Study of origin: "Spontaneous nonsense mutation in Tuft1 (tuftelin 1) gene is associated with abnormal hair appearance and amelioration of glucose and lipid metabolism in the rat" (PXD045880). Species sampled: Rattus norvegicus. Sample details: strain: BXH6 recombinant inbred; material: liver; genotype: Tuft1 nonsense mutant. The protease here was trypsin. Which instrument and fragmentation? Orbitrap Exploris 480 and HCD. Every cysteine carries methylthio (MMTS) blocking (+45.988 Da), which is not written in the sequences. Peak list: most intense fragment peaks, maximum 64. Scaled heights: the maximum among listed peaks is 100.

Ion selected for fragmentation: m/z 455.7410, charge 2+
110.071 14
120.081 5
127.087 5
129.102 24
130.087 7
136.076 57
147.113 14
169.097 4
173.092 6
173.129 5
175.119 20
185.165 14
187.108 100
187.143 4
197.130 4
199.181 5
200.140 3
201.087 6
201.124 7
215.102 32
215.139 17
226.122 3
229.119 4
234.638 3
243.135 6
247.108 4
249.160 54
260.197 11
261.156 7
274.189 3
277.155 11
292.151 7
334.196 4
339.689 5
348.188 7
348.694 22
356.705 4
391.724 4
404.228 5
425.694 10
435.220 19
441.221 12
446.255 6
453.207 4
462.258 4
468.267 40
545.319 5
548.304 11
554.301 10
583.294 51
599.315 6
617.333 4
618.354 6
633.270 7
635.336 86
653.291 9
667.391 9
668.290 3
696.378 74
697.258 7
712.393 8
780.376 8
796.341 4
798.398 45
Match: DVLDGHVR
Confidence in the match: very strong
PTMs: none | Molecular formula: C38H63N13O13 | Calculated mass: 909.4668 Da | Error: +0.7 ppm | Explained intensity: 39% | Backbone bonds with an ion: 5 of 7 | Protein's organism: Rattus norvegicus
Fragment ions:
110.071 → H immonium
175.119 → y1
187.108 → a2
215.102 → b2
226.122 → y4-NH3++
234.638 → y4++
274.189 → y2
292.151 → y5++
339.689 → y6-H2O++
348.694 → y6++
468.267 → y4
583.294 → y5
696.378 → y6